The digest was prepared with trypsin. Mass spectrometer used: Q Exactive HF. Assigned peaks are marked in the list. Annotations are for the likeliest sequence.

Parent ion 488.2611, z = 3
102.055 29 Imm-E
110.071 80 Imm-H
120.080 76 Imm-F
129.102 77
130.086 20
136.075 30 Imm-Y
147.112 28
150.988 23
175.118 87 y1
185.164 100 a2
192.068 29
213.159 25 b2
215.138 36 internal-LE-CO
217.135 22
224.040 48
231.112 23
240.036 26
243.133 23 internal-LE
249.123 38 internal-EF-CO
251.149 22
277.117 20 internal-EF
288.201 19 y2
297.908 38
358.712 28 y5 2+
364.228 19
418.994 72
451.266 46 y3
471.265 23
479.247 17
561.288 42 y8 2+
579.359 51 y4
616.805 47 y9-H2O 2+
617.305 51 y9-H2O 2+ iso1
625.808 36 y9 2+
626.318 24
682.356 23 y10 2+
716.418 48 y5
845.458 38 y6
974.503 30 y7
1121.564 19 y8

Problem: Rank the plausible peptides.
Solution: VLEFEEHKYLR, 99%

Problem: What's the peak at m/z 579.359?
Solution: The annotation at m/z 579.359 is y4, which stands for the last 4 residues (KYLR), charge 1+.

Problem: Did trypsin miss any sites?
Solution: Missed cleavage count: 1; located after K8.

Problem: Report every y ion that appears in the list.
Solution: y1, y2, y3, y4, y5, y6, y7, y8, y9 and y10.